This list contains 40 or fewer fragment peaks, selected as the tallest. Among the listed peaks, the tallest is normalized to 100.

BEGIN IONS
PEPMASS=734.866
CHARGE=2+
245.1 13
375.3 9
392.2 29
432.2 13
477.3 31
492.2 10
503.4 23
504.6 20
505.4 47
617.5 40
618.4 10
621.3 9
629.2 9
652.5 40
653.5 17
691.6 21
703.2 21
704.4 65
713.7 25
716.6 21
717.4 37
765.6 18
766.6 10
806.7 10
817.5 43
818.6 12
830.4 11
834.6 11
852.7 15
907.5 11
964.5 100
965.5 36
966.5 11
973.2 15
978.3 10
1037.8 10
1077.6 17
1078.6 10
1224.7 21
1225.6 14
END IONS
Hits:
1. [Delta:H(2)C(2)]-AM[Oxidation]FIFLSNAGAER	90%
PTMs: an acetaldehyde adduct on the N-terminus and oxidation on M2; Intensity explained: 73%; Backbone bonds with an ion: 9 of 12; Source protein: Torsin-1A (TOR1A, O14656); Location: 201-213; Precursor neutral mass: 1467.717 Da
Assignments:
375.3	y3
432.2	y4
503.4	y5
617.5	y6
704.4	y7
817.5	y8
964.5	y9
1077.6	y10
1224.7	y11
245.1	b2
392.2	b3
505.4	b4
652.5	b5
765.6	b6
852.7	b7
1037.8	b9
834.6	b7-H2O
477.3	a4
618.4	y6+i
653.5	b5+i
766.6	b6+i
818.6	y8+i
965.5	y9+i
1078.6	y10+i
1225.6	y11+i

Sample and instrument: Species of origin: Homo sapiens. Sample conditions: strain: MCF-7; material: cells; extract: immunoprecipitate, in-gel trypsin digest. Protease: trypsin. Fragment tolerance: 0.5 m/z.